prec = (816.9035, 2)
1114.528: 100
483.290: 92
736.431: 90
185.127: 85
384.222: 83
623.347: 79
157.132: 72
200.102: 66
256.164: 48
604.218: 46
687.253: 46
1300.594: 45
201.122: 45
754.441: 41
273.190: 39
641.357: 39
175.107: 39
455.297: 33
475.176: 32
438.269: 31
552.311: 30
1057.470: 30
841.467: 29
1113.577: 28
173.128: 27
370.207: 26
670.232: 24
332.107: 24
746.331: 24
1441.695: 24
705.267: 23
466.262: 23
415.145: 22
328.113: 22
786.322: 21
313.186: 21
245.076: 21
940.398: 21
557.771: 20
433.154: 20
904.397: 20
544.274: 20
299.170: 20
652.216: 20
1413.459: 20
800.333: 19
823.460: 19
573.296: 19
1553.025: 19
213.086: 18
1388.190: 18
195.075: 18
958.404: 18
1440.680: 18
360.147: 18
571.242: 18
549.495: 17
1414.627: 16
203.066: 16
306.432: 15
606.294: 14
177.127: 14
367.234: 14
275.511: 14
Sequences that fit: {"AIAQVGTISANSDETVG": "high"}
Modified residues: none | Elemental formula: C67H113N19O28 | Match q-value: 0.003 | Measured neutral mass: 1631.792 Da | Order not fixed by the main ion series: A1-I2, G6-T7, A10-S12, D13-T15, V16-G17
Labelled peaks:
1114.528: 100 (unknown)
483.290: 92 (b(5))
736.431: 90 (b(8)-H2O)
185.127: 85 (b(2))
384.222: 83 (b(4))
623.347: 79 (b(7)-H2O)
157.132: 72 (a(2))
200.102: 66 (unknown)
256.164: 48 (b(3))
604.218: 46 (unknown)
687.253: 46 (unknown)
1300.594: 45 (unknown)
201.122: 45 (unknown)
754.441: 41 (b(8))
273.190: 39 (unknown)
641.357: 39 (b(7))
175.107: 39 (y(2))
455.297: 33 (a(5))
475.176: 32 (unknown)
438.269: 31 (unknown)
552.311: 30 (unknown)
1057.470: 30 (unknown)
841.467: 29 (b(9))
1113.577: 28 (b(12))
173.128: 27 (unknown)
370.207: 26 (unknown)
670.232: 24 (unknown)
332.107: 24 (internal-SDE)
746.331: 24 (unknown)
1441.695: 24 (b(15)-H2O isotope)
705.267: 23 (unknown)
466.262: 23 (b(5)-NH3)
415.145: 22 (unknown)
328.113: 22 (unknown)
786.322: 21 (unknown)
313.186: 21 (internal-IAQ)
245.076: 21 (unknown)
940.398: 21 (unknown)
557.771: 20 (unknown)
433.154: 20 (internal-SDET)
904.397: 20 (unknown)
544.274: 20 (unknown)
299.170: 20 (internal-AQV)
652.216: 20 (unknown)
1413.459: 20 (unknown)
800.333: 19 (unknown)
823.460: 19 (b(9)-H2O)
573.296: 19 (unknown)
1553.025: 19 (unknown)
213.086: 18 (unknown)
1388.190: 18 (unknown)
195.075: 18 (unknown)
958.404: 18 (unknown)
1440.680: 18 (b(15)-H2O)
360.147: 18 (internal-SANS)
571.242: 18 (unknown)
549.495: 17 (unknown)
1414.627: 16 (unknown)
203.066: 16 (unknown)
306.432: 15 (unknown)
606.294: 14 (unknown)
177.127: 14 (unknown)
367.234: 14 (unknown)
275.511: 14 (unknown)

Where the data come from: Digested with trypsin. Precursors were fragmented using HCD; instrument: Orbitrap Fusion Lumos.